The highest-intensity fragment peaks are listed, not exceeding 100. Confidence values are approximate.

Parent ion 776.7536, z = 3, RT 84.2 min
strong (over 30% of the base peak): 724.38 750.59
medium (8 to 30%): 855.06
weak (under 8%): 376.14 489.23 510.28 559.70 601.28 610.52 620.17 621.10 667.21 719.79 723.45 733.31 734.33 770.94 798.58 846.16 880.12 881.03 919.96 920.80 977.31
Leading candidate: [+229.1629]-GFVHYGEVTNDFIMLK[+229.1629]
Estimated probability: 99%
Elemental formula: C103[13C]8H168N22[15N]2O28S
Intensity explained: 50%
Backbone bonds with an ion: 6 of 15
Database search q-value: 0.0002
Precursor neutral mass: 2327.239 Da
Cleavage: one end was not made by the enzyme
Order not shown by the fragments: G1-V8, T9-D11
Fragment assignments: 376.14 y1, 489.23 y2, 559.70 b8^2+, 620.17 y3, 621.10 y3 M+1, 724.38 b11^2+, 733.31 y4, 734.33 y4 M+1, 770.94 p-18^3+, 798.58 b12^2+, 855.06 b13^2+, 920.80 b14^2+

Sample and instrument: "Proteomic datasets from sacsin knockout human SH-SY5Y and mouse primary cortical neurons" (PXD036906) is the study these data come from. Species: Mus musculus. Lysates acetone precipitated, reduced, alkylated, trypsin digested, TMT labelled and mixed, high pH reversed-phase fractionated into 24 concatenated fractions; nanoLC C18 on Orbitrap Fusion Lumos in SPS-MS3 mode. Digestion enzyme: trypsin. Spectra were acquired by CID fragmentation. MS2 resolution: low (0.5 m/z tolerance).